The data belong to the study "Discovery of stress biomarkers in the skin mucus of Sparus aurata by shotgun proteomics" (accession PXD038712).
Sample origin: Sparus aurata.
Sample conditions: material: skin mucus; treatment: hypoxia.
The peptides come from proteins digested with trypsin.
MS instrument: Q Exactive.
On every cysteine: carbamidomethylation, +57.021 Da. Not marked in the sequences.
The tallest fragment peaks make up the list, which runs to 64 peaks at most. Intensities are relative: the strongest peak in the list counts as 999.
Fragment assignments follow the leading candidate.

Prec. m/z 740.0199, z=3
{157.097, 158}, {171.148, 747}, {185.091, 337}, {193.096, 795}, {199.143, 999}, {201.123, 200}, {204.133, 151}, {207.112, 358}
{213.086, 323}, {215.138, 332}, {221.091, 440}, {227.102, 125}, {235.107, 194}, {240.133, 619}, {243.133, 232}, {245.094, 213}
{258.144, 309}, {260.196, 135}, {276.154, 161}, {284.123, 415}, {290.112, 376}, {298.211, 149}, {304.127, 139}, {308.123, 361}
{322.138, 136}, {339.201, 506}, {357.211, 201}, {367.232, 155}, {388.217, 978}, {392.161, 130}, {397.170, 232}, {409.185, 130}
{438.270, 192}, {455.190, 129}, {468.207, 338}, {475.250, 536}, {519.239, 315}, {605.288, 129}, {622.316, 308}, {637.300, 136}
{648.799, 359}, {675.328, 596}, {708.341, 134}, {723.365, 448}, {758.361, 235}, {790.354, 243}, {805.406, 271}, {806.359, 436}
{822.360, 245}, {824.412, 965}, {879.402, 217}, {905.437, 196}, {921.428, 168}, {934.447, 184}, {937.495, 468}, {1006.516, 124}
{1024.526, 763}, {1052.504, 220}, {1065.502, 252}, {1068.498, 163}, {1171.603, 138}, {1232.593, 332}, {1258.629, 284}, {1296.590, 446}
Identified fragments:
y2+	260.196
y7+	805.406
y8+	934.447
b2+	243.133
y3-H2O+	357.211
y11-H2O++	622.316
b4-H2O+	397.170
a2+	215.138
Top candidate: IEGDMKGPEVDIEGPEFDIK, 0.60; alternatively none of these, 0.40